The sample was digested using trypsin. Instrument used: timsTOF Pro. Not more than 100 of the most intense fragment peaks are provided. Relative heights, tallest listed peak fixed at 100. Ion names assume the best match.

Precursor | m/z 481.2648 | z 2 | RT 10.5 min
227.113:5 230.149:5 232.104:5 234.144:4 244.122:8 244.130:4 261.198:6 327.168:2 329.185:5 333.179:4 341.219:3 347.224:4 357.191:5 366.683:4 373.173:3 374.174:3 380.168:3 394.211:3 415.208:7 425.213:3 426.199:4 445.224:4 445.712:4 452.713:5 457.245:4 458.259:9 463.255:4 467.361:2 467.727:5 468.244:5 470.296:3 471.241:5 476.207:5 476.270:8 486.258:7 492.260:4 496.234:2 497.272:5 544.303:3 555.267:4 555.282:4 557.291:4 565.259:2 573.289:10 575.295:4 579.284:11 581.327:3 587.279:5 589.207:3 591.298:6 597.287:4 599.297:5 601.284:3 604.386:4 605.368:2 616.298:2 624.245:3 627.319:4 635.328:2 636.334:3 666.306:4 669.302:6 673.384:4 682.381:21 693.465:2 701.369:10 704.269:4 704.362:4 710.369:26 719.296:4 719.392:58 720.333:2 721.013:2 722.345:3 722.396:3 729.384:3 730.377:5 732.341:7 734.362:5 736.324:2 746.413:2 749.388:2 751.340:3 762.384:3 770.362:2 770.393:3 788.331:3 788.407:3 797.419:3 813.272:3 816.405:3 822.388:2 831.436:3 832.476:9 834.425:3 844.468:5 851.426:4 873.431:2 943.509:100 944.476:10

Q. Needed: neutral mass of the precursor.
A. With 1.00728 as the proton mass, (m/z − 1.00728) × 2 = 960.515 Da.

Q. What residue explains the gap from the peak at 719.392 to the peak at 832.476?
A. The match is leucine or isoleucine (L/I): gap 113.084, residue mass 113.084.

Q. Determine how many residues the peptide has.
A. A total of 8 residues.

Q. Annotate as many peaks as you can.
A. 234.14 y2; 373.17 internal-DKE; 458.26 y4-H2O; 468.24 b4-H2O; 476.27 y4; 486.26 b4; 597.29 b5-H2O; 710.37 b6-H2O; 719.39 y6; 832.48 y7

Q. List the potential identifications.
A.
  EIDKELSK (85%)
  EIKDELSK (10%)

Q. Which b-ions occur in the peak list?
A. b4.

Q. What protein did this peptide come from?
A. Peptidase M3 (BKM63_03490, A0A1J7BXC1), residues 157 to 164 (shared; other genes: 1).

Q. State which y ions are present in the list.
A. y2, y4, y6 and y7.